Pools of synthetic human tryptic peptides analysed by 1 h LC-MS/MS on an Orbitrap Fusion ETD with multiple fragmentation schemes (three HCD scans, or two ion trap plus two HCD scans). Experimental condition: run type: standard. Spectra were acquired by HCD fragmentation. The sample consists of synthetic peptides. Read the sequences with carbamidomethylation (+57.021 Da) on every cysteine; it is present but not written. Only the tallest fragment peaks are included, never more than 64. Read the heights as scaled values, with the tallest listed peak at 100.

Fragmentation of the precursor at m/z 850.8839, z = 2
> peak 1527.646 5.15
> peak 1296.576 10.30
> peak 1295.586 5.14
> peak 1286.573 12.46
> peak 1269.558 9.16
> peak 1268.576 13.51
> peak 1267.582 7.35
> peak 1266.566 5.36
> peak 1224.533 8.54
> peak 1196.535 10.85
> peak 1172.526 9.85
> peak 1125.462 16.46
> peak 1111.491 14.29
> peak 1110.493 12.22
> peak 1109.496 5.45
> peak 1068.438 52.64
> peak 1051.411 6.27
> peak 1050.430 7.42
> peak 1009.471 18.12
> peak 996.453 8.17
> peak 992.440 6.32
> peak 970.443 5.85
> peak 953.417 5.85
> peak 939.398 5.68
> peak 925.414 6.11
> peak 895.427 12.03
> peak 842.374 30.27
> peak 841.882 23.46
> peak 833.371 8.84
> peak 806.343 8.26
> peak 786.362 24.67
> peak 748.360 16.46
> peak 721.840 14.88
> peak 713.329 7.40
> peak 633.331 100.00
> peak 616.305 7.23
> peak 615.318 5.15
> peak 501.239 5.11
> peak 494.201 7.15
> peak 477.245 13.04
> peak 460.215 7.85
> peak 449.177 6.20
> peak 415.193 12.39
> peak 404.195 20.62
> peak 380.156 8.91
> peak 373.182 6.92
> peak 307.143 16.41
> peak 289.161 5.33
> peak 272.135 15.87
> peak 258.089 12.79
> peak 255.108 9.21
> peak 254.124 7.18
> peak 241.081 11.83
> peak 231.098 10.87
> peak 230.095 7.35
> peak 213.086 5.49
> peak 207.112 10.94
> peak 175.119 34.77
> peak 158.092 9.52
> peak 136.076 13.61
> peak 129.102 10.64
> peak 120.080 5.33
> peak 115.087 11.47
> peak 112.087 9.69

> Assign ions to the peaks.
175.119 (y_1 +R) | 289.161 (y_2 +N) | 477.245 (y_4 +ST) | 633.331 (y_6 +GV) | 748.360 (y_7 +D) | 895.427 (y_8 +F) | 1009.471 (y_9 +N) | 1172.526 (y_10 +Y) | 1286.573 (y_11 +N) | 721.840 (y_12++ +R) | 786.362 (y_13++ +E) | 415.193 (b_3 +EER) | 806.343 (b_6 +NYN) | 953.417 (b_7 +F) | 1068.438 (b_8 +D) | 1125.462 (b_9 +G) | 1224.533 (b_10 +V) | 158.092 (y_1-NH3) | 272.135 (y_2-NH3) | 373.182 (y_3-NH3) | 460.215 (y_4-NH3) | 615.318 (y_6-H2O) | 616.305 (y_6-NH3) | 992.440 (y_9-NH3) | 1268.576 (y_11-H2O) | 1269.558 (y_11-NH3) | 713.329 (y_12-NH3++) | 241.081 (b_2-H2O) | 1050.430 (b_8-H2O) | 1051.411 (b_8-NH3) | 231.098 (a_2) | 925.414 (a_7) | 1196.535 (a_10) | 841.882 (precursor-H2O++) | 842.374 (precursor-NH3++) | 112.087 (imm. R-NH3) | 120.080 (imm. F) | 136.076 (imm. Y)

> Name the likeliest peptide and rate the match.
1. EERNYNFDGVSTNR: 99%

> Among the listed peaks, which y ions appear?
y1, y2, y4, y6, y7, y8, y9, y10, y11, y12 and y13.